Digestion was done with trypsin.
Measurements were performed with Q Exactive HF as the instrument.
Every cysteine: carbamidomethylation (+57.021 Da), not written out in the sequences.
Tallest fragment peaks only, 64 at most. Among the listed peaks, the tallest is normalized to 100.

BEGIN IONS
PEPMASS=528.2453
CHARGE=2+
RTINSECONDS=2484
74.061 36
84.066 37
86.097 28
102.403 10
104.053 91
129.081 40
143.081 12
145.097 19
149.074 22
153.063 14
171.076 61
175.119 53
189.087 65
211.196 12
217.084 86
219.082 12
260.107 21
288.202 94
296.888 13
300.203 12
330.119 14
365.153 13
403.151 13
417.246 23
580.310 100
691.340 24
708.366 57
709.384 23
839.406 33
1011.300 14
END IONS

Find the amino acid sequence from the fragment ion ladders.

Precursor m/z = 528.2453, charge = 2+, neutral mass = 1054.476 Da.

Beginning at water plus a proton (19.018), read the y ions from the C-terminus:
y1 175.119: +156.101 = R
y2 288.202: +113.083 = L/I
y3 417.246: +129.044 = E
y4 580.310: +163.064 = Y
y5 708.366: +128.056 = Q
y6 839.406: +131.040 = M
Subtracting the last y ion from MH+: 216.08 = perhaps D + T, or E + S (order unknown)

Partial sequence: <gap 216.08>MQYELR. L is written for L/I.

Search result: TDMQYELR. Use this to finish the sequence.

216.08 Da is TD, whose residues add up to 216.075.
Whole peptide: calculated 1054.475 Da, measured 1054.476.

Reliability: 99%
Ion assignments: 175.12 -> y1 +R, 288.20 -> y2 +L, 417.25 -> y3 +E, 580.31 -> y4 +Y, 708.37 -> y5 +Q, 839.41 -> y6 +M, 217.08 -> b2 +TD, 691.34 -> y5-NH3, 74.06 -> a1, 189.09 -> a2, 260.11 -> int MQ, 86.10 -> immonium L/I, 104.05 -> immonium M